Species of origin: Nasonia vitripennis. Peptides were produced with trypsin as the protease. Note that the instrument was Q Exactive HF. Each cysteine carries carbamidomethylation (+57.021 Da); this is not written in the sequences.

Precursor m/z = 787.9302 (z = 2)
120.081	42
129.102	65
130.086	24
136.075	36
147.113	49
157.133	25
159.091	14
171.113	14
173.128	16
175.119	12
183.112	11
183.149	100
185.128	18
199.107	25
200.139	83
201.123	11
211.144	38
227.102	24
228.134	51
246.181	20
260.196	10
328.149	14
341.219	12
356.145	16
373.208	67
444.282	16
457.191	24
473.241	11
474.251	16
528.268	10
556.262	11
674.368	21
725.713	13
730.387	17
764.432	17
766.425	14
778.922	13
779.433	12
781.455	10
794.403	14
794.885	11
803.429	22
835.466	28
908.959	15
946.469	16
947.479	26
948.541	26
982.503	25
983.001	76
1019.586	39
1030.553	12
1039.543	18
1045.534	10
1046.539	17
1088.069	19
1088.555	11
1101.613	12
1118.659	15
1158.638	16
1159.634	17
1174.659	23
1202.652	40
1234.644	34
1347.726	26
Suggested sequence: TPEEVALATAFNALK
How sure: probable, 90%
Also possible: nothing close
Monoisotopic mass: 1573.8352 Da
Bonds covered: 9 of 14
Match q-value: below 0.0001
Measured neutral mass: 1573.846 Da
Residues whose order the peaks leave open: T1-P2, T9-A13
Peak labels:
120.081	42 imm F
129.102	65 y(1)-H2O
130.086	24 y(1)-NH3
136.075	36 n/a
147.113	49 y(1)
157.133	25 n/a
159.091	14 n/a
171.113	14 a(2)
173.128	16 n/a
175.119	12 n/a
183.112	11 n/a
183.149	100 n/a
185.128	18 n/a
199.107	25 b(2)
200.139	83 n/a
201.123	11 n/a
211.144	38 n/a
227.102	24 n/a
228.134	51 n/a
246.181	20 n/a
260.196	10 y(2)
328.149	14 b(3)
341.219	12 n/a
356.145	16 int. PEE
373.208	67 n/a
444.282	16 n/a
457.191	24 b(4)
473.241	11 n/a
474.251	16 n/a
528.268	10 a(5)
556.262	11 b(5)
674.368	21 n/a
725.713	13 n/a
730.387	17 n/a
764.432	17 y(7)
766.425	14 n/a
778.922	13 p-H2O++
779.433	12 n/a
781.455	10 n/a
794.403	14 n/a
794.885	11 n/a
803.429	22 n/a
835.466	28 y(8)
908.959	15 n/a
946.469	16 n/a
947.479	26 n/a
948.541	26 y(9)
982.503	25 n/a
983.001	76 n/a
1019.586	39 y(10)
1030.553	12 n/a
1039.543	18 n/a
1045.534	10 n/a
1046.539	17 n/a
1088.069	19 n/a
1088.555	11 n/a
1101.613	12 n/a
1118.659	15 y(11)
1158.638	16 n/a
1159.634	17 n/a
1174.659	23 n/a
1202.652	40 n/a
1234.644	34 n/a
1347.726	26 n/a